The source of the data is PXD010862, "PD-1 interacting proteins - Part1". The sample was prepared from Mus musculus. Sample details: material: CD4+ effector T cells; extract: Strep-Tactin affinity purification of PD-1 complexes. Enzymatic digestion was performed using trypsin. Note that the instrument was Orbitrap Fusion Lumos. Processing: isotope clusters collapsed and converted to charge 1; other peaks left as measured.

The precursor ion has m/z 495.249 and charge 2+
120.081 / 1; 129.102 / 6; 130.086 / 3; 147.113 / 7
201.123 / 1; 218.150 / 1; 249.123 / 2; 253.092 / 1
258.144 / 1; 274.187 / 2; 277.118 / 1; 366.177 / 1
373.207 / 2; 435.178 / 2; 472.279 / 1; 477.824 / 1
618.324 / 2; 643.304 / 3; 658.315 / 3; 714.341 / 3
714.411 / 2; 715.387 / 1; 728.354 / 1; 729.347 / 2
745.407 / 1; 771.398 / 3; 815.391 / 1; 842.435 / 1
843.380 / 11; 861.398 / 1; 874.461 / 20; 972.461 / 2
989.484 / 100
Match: (cam)-SLAQADAEK
Conf.: speculative
Alternative assignments: SLAQAD(cam)AEK (speculative)
These differ only in where the modification sits.
Fragment annotation, taking the likeliest candidate:
989.484: precursor
843.380: b8
147.113: y1
129.102: y1-H2O
714.341: b7
643.304: b6
130.086: y1-NH3
815.391: a8
258.144: b2